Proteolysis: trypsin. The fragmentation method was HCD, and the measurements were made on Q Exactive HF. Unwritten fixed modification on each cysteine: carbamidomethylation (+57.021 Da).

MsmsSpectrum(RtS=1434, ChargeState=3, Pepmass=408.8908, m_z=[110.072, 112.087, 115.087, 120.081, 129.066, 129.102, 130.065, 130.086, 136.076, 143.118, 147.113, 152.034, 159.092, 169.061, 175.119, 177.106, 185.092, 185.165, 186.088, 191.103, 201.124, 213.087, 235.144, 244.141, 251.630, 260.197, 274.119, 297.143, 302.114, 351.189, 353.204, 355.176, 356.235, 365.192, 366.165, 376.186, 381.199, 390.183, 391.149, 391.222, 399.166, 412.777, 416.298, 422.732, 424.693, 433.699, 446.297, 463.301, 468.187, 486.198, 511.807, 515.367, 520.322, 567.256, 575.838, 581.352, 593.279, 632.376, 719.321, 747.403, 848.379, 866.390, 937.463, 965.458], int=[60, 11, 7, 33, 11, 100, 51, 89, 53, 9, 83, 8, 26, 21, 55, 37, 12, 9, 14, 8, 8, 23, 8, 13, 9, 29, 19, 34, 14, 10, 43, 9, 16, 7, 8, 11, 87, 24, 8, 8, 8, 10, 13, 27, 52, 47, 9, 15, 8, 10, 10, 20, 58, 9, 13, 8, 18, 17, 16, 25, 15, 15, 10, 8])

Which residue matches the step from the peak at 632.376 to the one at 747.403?
The gap comes to 115.027. The residue that fits is aspartate (D), residue mass 115.027.

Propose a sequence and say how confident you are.
1) RSHPDWSVLK: confident

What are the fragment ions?
* 110.072 = imm. H
* 112.087 = imm. R-17
* 129.102 = y1-18
* 130.086 = y1-17
* 147.113 = y1
* 159.092 = imm. W
* 185.092 = int PD-28
* 191.103 = b3(2+)
* 213.087 = int PD
* 244.141 = b2
* 260.197 = y2
* 274.119 = int WS
* 297.143 = b5(2+)
* 302.114 = int DW
* 353.204 = a3
* 381.199 = b3
* 390.183 = b6(2+)
* 399.166 = int PDW
* 422.732 = y7(2+)
* 424.693 = b7-18(2+)
* 433.699 = b7(2+)
* 446.297 = y4
* 486.198 = int PDWS
* 593.279 = b5
* 632.376 = y5
* 747.403 = y6
* 848.379 = b7-18
* 866.390 = b7
* 937.463 = a8
* 965.458 = b8

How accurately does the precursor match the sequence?
Calc. m/z 408.8876, error +7.7 ppm.

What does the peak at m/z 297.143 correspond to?
m/z 297.143 is due to b5(2+), that is, the first 5 residues (RSHPD), charge 2+.

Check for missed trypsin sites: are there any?
The count is 1, after R1.